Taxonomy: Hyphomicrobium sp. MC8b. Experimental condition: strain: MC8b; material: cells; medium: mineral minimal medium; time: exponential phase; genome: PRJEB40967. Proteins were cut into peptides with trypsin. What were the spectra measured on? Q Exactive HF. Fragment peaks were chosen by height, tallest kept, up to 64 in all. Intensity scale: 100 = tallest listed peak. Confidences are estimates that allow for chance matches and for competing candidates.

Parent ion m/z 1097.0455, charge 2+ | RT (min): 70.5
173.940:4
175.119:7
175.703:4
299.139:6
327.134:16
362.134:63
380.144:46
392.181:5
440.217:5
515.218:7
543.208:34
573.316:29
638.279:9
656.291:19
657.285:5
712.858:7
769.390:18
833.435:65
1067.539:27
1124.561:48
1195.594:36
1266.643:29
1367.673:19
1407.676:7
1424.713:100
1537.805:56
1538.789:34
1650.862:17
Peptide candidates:
1. DTYYLIGTAAGPHPYPAMVR - 0.99
Modified residues: none
Calculated mass: 2192.0725 Da
Mass error: +1.8 ppm
Bond coverage: 12 of 19
Precursor neutral mass: 2192.076 Da
Stretches of unproven order: D1-Y3, P12-H13, P14-Y15, P16-V19
Peaks accounted for: 175.12 = y1+, 299.14 = internal YY-CO, 327.13 = internal YY, 362.13 = b3-H2O+, 380.14 = b3+, 440.22 = internal YYL, 543.21 = b4+, 573.32 = y5+, 638.28 = b5-H2O+, 656.29 = b5+, 712.86 = y14++, 769.39 = b6+, 833.44 = y7+, 1067.54 = y9+, 1124.56 = y10+, 1195.59 = y11+, 1266.64 = y12+, 1367.67 = y13+, 1407.68 = y14-NH3+, 1424.71 = y14+, 1537.81 = y15+, 1650.86 = y16+